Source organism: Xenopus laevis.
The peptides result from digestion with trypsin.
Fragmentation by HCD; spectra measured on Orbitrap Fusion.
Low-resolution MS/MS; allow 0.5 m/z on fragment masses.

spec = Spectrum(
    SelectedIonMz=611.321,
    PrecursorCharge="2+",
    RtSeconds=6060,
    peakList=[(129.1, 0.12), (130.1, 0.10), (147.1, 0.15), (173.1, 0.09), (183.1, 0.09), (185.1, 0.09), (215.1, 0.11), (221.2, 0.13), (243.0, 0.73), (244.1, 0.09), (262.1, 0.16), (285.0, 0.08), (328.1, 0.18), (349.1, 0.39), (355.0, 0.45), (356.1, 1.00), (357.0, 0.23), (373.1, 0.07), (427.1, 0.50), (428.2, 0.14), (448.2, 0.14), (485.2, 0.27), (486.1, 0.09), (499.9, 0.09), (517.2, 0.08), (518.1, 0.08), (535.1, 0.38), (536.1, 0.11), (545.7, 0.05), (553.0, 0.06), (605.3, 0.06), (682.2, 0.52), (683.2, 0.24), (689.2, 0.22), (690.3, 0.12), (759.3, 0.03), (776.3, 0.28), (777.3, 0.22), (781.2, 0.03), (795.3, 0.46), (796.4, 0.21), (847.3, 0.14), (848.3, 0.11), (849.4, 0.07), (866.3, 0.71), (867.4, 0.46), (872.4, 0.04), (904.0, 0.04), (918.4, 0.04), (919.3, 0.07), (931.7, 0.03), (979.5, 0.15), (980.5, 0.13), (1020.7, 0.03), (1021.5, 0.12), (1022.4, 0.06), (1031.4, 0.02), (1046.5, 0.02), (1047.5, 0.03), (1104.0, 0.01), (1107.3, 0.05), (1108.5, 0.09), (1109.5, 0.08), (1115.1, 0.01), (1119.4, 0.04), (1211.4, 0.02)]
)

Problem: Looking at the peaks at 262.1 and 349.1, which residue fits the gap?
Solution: It works out to 87.0, which fits serine (S) (residue mass 87.0).

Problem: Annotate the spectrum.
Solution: 129.1: y1-H2O | 147.1: y1 | 215.1: a2 | 243.0: b2 | 262.1: y2 | 328.1: a3 | 349.1: y3 | 356.1: b3 | 357.0: b3 iso1 | 427.1: b4 | 428.2: b4 iso1 | 448.2: y4 | 517.2: y5-H2O | 518.1: y5-NH3 | 535.1: y5 | 536.1: y5 iso1 | 545.7: y10-H2O^2 | 682.2: y6 | 683.2: y6 iso1 | 795.3: y7 | 796.4: y7 iso1 | 866.3: y8 | 867.4: y8 iso1 | 979.5: y9 | 1047.5: a10 | 1108.5: y10 | 1109.5: y10 iso1

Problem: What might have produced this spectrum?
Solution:
1. [Acetyl]-AEIALFSVSDK: 0.99

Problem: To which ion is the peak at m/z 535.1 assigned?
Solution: The ion at m/z 535.1 is y5, corresponding to the last 5 residues (SVSDK), charge 1+.